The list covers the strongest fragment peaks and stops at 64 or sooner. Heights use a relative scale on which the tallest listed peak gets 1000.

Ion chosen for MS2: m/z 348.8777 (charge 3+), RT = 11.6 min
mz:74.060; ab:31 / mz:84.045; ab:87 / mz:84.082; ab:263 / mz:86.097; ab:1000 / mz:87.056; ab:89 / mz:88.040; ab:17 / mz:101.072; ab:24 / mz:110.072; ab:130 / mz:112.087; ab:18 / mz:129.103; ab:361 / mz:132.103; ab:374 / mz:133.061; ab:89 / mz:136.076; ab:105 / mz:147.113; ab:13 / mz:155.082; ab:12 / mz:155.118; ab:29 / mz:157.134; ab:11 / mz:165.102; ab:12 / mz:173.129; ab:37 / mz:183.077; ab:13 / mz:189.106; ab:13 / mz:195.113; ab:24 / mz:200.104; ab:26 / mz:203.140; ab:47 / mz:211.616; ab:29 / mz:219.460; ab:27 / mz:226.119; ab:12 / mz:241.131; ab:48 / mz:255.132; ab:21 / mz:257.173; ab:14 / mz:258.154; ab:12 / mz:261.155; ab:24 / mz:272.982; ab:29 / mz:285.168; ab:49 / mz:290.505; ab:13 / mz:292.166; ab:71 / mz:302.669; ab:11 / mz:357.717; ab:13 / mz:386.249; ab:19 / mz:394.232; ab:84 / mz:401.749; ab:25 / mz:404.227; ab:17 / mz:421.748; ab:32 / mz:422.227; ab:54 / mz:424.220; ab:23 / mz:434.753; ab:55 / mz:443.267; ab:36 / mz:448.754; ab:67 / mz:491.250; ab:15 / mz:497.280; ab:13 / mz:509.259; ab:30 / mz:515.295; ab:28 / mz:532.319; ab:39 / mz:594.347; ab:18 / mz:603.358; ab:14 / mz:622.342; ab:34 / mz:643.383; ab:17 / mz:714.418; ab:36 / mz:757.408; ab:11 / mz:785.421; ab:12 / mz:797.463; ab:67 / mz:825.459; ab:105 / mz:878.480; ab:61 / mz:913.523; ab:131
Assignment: TRKEKAQAL
Estimated probability: 99%
Modifications: none
Calculated mass: 1043.6087 Da
Matched intensity: 58%
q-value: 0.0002
From protein: Proliferation marker protein Ki-67 (MKI67, P46013)
Protein positions: 1821-1829
Precursor neutral mass: 1043.611 Da
Fragment ions:
mz:74.060; ab:31; ann:a1 / mz:84.045; ab:87; ann:immonium E-H2O / mz:84.082; ab:263; ann:immonium K-NH3 / mz:86.097; ab:1000; ann:immonium L/I / mz:87.056; ab:89; ann:n/a / mz:88.040; ab:17; ann:n/a / mz:101.072; ab:24; ann:immonium Q / mz:110.072; ab:130; ann:n/a / mz:112.087; ab:18; ann:immonium R-NH3 / mz:129.103; ab:361; ann:n/a / mz:132.103; ab:374; ann:y1 / mz:133.061; ab:89; ann:n/a / mz:136.076; ab:105; ann:n/a / mz:147.113; ab:13; ann:n/a / mz:155.082; ab:12; ann:n/a / mz:155.118; ab:29; ann:n/a / mz:157.134; ab:11; ann:n/a / mz:165.102; ab:12; ann:n/a / mz:173.129; ab:37; ann:n/a / mz:183.077; ab:13; ann:n/a / mz:189.106; ab:13; ann:n/a / mz:195.113; ab:24; ann:n/a / mz:200.104; ab:26; ann:internal AQ / mz:203.140; ab:47; ann:y2 / mz:211.616; ab:29; ann:n/a / mz:219.460; ab:27; ann:n/a / mz:226.119; ab:12; ann:n/a / mz:241.131; ab:48; ann:b2-NH3 / mz:255.132; ab:21; ann:n/a / mz:257.173; ab:14; ann:n/a / mz:258.154; ab:12; ann:b2 / mz:261.155; ab:24; ann:n/a / mz:272.982; ab:29; ann:n/a / mz:285.168; ab:49; ann:n/a / mz:290.505; ab:13; ann:n/a / mz:292.166; ab:71; ann:n/a / mz:302.669; ab:11; ann:n/a / mz:357.717; ab:13; ann:b6^2 / mz:386.249; ab:19; ann:b3 / mz:394.232; ab:84; ann:y7^2 / mz:401.749; ab:25; ann:n/a / mz:404.227; ab:17; ann:n/a / mz:421.748; ab:32; ann:b7^2 / mz:422.227; ab:54; ann:n/a / mz:424.220; ab:23; ann:n/a / mz:434.753; ab:55; ann:n/a / mz:443.267; ab:36; ann:n/a / mz:448.754; ab:67; ann:b8-NH3^2 / mz:491.250; ab:15; ann:n/a / mz:497.280; ab:13; ann:b4-H2O / mz:509.259; ab:30; ann:n/a / mz:515.295; ab:28; ann:b4 / mz:532.319; ab:39; ann:n/a / mz:594.347; ab:18; ann:n/a / mz:603.358; ab:14; ann:n/a / mz:622.342; ab:34; ann:n/a / mz:643.383; ab:17; ann:b5 / mz:714.418; ab:36; ann:b6 / mz:757.408; ab:11; ann:n/a / mz:785.421; ab:12; ann:n/a / mz:797.463; ab:67; ann:n/a / mz:825.459; ab:105; ann:b7-NH3 / mz:878.480; ab:61; ann:n/a / mz:913.523; ab:131; ann:b8
Probable co-eluting peptide: RQHSIYKN/3 at m/z 349.19, with y1 133.061, y2 261.155, b2 285.168, b3 422.227, y3 424.220, b4 509.259, b5 622.342

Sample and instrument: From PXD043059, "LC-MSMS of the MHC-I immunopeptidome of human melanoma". Taxonomy: Homo sapiens. Recorded for this sample: extract: MHC class I immunoprecipitated peptides. No protease was used to prepare these peptides. Data were collected on orbitrap.